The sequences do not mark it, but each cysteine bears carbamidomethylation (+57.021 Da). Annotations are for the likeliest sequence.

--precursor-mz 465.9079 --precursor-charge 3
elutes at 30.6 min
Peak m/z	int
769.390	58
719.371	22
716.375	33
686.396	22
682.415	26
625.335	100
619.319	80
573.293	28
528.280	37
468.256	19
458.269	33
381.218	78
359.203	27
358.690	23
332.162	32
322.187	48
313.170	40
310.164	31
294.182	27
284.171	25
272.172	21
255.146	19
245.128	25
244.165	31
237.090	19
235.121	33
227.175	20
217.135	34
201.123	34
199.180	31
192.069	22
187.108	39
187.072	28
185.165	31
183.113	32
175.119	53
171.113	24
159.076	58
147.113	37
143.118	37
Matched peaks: y(1)+ 147.113; y(2)+ 284.171; y(3)+ 381.218; y(4)+ 468.256; b(2)+ 187.072; a(2)+ 159.076
Ranked matches:
* DAGLEVETISPHK | high, 90%
PTMs: none; Elemental formula: C60H98N16O22; From protein: Translation initiation factor eIF2B subunit alpha (MMYC01_202219, A0A175WD39); Residues: 217-229; Taxon: Madurella mycetomatis; Neutral mass: 1394.702 Da

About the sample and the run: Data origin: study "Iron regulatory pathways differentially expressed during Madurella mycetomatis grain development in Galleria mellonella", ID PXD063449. The sample under study is from Madurella mycetomatis. Peptides were produced with trypsin as the protease. Recorded with HCD fragmentation (instrument: Q Exactive).